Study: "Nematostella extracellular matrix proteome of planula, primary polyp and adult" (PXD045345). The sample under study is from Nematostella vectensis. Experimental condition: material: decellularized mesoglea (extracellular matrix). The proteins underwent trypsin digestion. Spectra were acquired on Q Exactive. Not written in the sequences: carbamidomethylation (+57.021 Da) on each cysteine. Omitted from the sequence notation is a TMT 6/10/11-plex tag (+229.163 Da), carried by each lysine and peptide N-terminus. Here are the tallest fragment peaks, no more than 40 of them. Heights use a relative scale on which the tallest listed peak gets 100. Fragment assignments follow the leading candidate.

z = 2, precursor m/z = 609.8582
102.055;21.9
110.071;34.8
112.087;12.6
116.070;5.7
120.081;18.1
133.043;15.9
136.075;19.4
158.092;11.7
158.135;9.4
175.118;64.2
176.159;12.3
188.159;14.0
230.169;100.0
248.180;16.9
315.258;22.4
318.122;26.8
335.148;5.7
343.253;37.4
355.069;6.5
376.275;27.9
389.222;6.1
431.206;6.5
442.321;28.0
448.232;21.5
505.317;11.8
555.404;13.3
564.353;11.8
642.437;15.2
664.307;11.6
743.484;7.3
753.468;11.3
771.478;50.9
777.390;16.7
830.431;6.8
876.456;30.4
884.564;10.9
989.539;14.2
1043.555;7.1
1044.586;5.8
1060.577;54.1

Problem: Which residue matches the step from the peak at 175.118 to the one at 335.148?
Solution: The residue mass of cysteine (C) with carbamidomethylation is 160.031, which matches the gap of 160.030.

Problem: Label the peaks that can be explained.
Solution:
| m/z | ion |
|---|---|
| 175.118 | y1 |
| 335.148 | y2 |
| 448.232 | y3 |
| 664.307 | y5 |
| 777.390 | y6 |
| 876.456 | y7 |
| 343.253 | b1 |
| 442.321 | b2 |
| 555.404 | b3 |
| 642.437 | b4 |
| 771.478 | b5 |
| 884.564 | b6 |
| 1044.586 | b7 |
| 158.092 | y1-17 |
| 318.122 | y2-17 |
| 431.206 | y3-17 |
| 753.468 | b5-18 |
| 315.258 | a1 |
| 743.484 | a5 |
| 102.055 | E immonium |
| 112.087 | R-17 immonium |
| 133.043 | C(cam) immonium |
| 230.169 | whole tag |

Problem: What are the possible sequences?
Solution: LVISEICR - secure, 99%

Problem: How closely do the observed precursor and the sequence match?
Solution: Using the theoretical m/z of 609.8575, one obtains an error of +1.1 ppm.

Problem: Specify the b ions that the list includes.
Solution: b1, b2, b3, b4, b5, b6 and b7.

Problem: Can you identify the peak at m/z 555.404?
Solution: What appears at m/z 555.404 is b3, namely the first 3 residues (LVI), charge 1+.